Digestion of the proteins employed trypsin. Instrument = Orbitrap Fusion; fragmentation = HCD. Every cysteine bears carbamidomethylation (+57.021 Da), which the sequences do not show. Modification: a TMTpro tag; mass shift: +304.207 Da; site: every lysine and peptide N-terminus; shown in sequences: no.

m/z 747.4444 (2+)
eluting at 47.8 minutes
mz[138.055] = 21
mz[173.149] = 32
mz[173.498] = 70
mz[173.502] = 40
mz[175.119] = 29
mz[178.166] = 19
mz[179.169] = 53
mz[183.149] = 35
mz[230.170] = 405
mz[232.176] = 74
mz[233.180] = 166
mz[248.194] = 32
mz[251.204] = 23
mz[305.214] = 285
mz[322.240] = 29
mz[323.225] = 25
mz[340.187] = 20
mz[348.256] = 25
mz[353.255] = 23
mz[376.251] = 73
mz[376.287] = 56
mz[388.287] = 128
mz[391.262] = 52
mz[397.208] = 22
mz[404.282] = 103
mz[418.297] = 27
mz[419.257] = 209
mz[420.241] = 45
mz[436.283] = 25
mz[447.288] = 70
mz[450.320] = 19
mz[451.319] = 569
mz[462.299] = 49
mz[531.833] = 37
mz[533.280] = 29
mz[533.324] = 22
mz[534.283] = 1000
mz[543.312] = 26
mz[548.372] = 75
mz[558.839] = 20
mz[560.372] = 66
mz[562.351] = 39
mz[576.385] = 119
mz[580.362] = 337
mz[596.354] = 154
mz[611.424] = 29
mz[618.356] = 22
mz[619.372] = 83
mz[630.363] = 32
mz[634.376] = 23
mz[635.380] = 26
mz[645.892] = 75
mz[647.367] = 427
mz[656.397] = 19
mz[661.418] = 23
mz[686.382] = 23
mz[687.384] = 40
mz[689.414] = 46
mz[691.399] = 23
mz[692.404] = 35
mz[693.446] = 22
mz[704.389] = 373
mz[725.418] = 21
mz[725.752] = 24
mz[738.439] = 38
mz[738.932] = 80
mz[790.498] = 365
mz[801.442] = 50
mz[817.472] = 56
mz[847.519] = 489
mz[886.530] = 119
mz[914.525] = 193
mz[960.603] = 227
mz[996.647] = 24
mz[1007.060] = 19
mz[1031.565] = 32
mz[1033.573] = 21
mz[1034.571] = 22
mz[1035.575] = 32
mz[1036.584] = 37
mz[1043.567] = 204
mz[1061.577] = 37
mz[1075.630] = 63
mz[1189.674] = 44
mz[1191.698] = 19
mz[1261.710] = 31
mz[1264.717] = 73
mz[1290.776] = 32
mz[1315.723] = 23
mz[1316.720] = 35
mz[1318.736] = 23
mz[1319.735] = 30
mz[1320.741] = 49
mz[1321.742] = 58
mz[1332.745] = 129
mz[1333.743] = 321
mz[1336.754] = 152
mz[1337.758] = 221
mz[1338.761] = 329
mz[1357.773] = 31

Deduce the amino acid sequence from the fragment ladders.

The precursor is at m/z 747.4444, its charge is 2+, and its neutral mass is 1492.874 Da.

The y ladder begins at 19.018 (water plus a proton) and is read from the C-terminus:
y1 451.319: +432.301 = K(+304.21)
y2 580.362: +129.043 = E
y3 693.446: +113.084 = L/I
y4 790.498: +97.052 = P
y5 847.519: +57.021 = G
y6 960.603: +113.084 = L/I
y7 1075.630: +115.027 = D
Step from the last y ion to MH+: 418.25 = N with the terminal +304.21

From the N-terminus, the b series, with one proton (1.007) as its origin:
b1 419.257: +418.250 = N with the terminal +304.21
b2 534.283: +115.026 = D
b3 647.367: +113.084 = L/I
b4 704.389: +57.022 = G
b5 801.442: +97.053 = P
b6 914.525: +113.083 = L/I
b7 1043.567: +129.042 = E
Difference between MH+ less water and the last b ion: 432.30 = K(+304.21)

The matched peptide reads NDLGPIEK and has a calculated mass of 1492.875 Da. These steps cannot tell L from I.

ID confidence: secure
What each peak is: 451.319 [y1]; 580.362 [y2]; 693.446 [y3]; 790.498 [y4]; 847.519 [y5]; 960.603 [y6]; 1075.630 [y7]; 419.257 [b1]; 534.283 [b2]; 647.367 [b3]; 704.389 [b4]; 801.442 [b5]; 914.525 [b6]; 1043.567 [b7]; 562.351 [y2-18]; 686.382 [b4-18]; 391.262 [a1]; 619.372 [a3]; 886.530 [a6]; 738.439 [precursor-18(2+)]; 738.932 [precursor-17(2+)]; 340.187 [PIE internal]; 397.208 [GPIE internal]; 305.214 [tag ion]